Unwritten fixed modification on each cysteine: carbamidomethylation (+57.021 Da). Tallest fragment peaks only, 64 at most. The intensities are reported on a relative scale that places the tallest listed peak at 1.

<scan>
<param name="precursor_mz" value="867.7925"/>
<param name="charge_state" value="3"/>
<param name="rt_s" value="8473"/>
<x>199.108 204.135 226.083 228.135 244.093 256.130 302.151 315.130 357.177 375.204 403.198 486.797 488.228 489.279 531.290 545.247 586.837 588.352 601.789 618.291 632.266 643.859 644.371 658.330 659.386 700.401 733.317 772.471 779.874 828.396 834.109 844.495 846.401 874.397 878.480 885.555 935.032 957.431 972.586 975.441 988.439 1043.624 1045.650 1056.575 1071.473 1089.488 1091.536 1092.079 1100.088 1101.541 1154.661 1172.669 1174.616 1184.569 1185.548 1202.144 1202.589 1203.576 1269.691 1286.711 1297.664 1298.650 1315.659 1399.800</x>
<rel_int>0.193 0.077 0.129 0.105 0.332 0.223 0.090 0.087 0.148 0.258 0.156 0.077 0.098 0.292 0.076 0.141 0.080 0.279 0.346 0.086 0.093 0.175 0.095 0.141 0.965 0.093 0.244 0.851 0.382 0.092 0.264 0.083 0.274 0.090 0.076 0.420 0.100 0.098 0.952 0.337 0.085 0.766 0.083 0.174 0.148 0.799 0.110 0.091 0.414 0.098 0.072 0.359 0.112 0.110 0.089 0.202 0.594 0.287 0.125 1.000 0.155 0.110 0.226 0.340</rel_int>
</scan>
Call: TPGFSGADLENLLNEASLIAVREGK (likely, 80%); alternatively PTGFSGADLENLLNEASLIAVREGK (long shot, 15%)
Neutral mass: 2600.356 Da
What each peak is (first sequence): {"199.108": "b(2)", "204.135": "y(2)", "226.083": "int(EN-H2O)", "228.135": "a(3)", "244.093": "int(EN)", "256.130": "b(3)", "302.151": "int(PGF)", "315.130": "int(NEA)", "357.177": "int(LEN)", "375.204": "a(4)", "403.198": "b(4)", "486.797": "y(9)(2+)", "489.279": "y(4)", "586.837": "y(11)(2+)", "588.352": "y(5)", "618.291": "b(7)", "643.859": "y(12)(2+)", "659.386": "y(6)", "700.401": "y(13)(2+)", "733.317": "b(8)", "772.471": "y(7)", "828.396": "b(9)-H2O", "834.109": "y(24)(3+)", "846.401": "b(9)", "878.480": "y(16)(2+)", "885.555": "y(8)", "935.032": "y(17)(2+)", "957.431": "b(10)-H2O", "972.586": "y(9)", "975.441": "b(10)", "1043.624": "y(10)", "1056.575": "y(20)(2+)", "1071.473": "b(11)-H2O", "1089.488": "b(11)", "1100.088": "y(21)(2+)", "1154.661": "y(11)-H2O", "1172.669": "y(11)", "1184.569": "b(12)-H2O", "1185.548": "b(12)-NH3", "1202.144": "y(23)(2+)", "1269.691": "y(12)-NH3", "1286.711": "y(12)", "1315.659": "b(13)", "1399.800": "y(13)"}

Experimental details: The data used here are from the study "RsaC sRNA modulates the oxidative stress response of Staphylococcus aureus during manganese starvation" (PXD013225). The sample under study is from Staphylococcus aureus. Cytoplasmic protein extracts from cells grown 6 h, trypsin digestion, label-free spectral count nanoLC-MS/MS (TripleTOF 5600 or Q Exactive), in triplicate. Peptides were generated by digestion with trypsin.